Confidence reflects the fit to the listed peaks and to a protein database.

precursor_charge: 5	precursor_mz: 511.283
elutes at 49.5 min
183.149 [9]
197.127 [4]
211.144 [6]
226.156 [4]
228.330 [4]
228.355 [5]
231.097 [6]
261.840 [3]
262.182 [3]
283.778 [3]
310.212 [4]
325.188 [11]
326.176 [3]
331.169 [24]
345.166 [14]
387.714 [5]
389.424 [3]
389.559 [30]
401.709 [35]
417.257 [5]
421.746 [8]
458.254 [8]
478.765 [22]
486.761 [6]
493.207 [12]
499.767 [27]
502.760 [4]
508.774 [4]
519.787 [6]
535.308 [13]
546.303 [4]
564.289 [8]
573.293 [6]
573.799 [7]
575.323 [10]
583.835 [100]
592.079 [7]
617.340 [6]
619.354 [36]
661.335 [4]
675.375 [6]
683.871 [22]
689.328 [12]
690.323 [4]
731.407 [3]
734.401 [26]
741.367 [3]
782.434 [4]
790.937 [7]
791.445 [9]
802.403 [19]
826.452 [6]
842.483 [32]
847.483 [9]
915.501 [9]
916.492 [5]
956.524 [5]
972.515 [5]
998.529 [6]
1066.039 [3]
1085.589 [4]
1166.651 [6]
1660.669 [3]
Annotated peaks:
| m/z | ion |
|---|---|
| 546.303 | y4+ |
| 617.340 | y5+ |
| 842.483 | y7+ |
| 421.746 | y7++ |
| 956.524 | y8+ |
| 478.765 | y8++ |
| 535.308 | y9++ |
| 1166.651 | y10+ |
| 583.835 | y10++ |
| 389.559 | y10+++ |
| 619.354 | y11++ |
| 683.871 | y12++ |
| 734.401 | y13++ |
| 790.937 | y14++ |
| 847.483 | y15++ |
| 972.515 | b9+ |
| 486.761 | b9++ |
| 1085.589 | b10+ |
| 575.323 | y10-NH3++ |
| 782.434 | y14-NH3++ |
| 183.149 | int. PL-CO |
| 197.127 | int. PV |
| 211.144 | int. PL |
| 226.156 | int. PK |
| 231.097 | int. TE |
| 310.212 | int. PVL |
| 325.188 | int. PLN |
| 493.207 | int. PEEH |
| 689.328 | int. PEEHPV |
| 791.445 | y14++ isotope |
What it could be:
1. VAPEEHPVLLTEAPLNPKANREK, firm, 99%
Molecular formula: C113H186N32O35
Theoretical neutral mass: 2551.3758 Da
Explained intensity: 63%
Backbone bonds with an ion: 11 of 22

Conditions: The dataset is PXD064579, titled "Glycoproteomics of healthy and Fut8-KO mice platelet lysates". Material from Mus musculus was analysed. Platelet lysate proteins reduced, alkylated, trypsin digested, desalted on R3-C18 SPE, glycopeptides enriched by ZIC-HILIC-C8 SPE; nanoLC C18 75 min gradient, Orbitrap Exploris 480 positive mode DDA top10 HCD. The sample was digested using trypsin. The measurements used Orbitrap Exploris 480 as the mass spectrometer and HCD for fragmentation.